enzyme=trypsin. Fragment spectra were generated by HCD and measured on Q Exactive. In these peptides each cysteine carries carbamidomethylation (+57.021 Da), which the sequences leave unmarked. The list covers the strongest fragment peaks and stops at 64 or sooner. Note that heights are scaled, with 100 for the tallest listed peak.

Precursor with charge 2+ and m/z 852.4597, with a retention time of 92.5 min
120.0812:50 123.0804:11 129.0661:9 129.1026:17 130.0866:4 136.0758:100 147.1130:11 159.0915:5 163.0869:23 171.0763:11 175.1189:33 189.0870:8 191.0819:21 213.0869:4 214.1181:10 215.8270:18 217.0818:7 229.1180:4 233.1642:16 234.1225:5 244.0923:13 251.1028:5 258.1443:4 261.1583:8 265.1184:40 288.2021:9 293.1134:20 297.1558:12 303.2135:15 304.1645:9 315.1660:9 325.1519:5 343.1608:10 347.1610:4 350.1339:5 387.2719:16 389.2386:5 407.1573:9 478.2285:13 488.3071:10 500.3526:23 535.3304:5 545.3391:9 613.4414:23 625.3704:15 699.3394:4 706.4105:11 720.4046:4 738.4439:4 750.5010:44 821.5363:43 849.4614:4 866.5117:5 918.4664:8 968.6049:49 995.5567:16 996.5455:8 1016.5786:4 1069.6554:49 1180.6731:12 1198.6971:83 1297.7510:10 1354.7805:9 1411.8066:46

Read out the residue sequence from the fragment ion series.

Neutral precursor mass: 1702.905 Da, from m/z 852.4597 at charge 2+.

y series, read from the C-terminus, starting from water plus a proton (19.018):
y1 175.1189: +156.1011 = R
y2 288.2021: +113.0832 = L/I
y3 387.2719: +99.0698 = V
y4 500.3526: +113.0807 = L/I
y5 613.4414: +113.0888 = L/I
y6 750.5010: +137.0596 = H
y7 821.5363: +71.0353 = A
y8 968.6049: +147.0686 = F
y9 1069.6554: +101.0505 = T
y10 1198.6971: +129.0417 = E
y11 1297.7510: +99.0539 = V
y12 1354.7805: +57.0295 = G
y13 1411.8066: +57.0261 = G
End of the y ladder to MH+: 292.11 = possibly E + Y

With a proton (1.007) as the starting point, the b ladder from the N-terminus reads:
b2 293.1134: +292.1061 = possibly E + Y
b3 350.1339: +57.0205 = G
b4 407.1573: +57.0234 = G

Combined: <292.1061>GGVETFAHLLVLR. These steps give only the mass of each gap. L stands for leucine or isoleucine, which have the same mass.

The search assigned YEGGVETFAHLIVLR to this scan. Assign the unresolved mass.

The gap of 292.1061 is YE, calculated 292.106.
Peptide mass: 1702.904 Da (calculated).

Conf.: near certain
Marked peaks:
ion	m/z
Imm-Y	136.0758
y10	1198.6971
Imm-F	120.0812
y9	1069.6554
y8	968.6049
y13	1411.8066
y6	750.5010
y7	821.5363
a2	265.1184
y1	175.1189
y5	613.4414
y4	500.3526
b2	293.1134
y3	387.2719
int EGG	244.0923
y10-H2O	1180.6731
y13++	706.4105
y11	1297.7510
int EGGV	343.1608
int GGV	214.1181
y2	288.2021
b4	407.1573
y12	1354.7805
b3	350.1339
y9++	535.3304
int VE	229.1180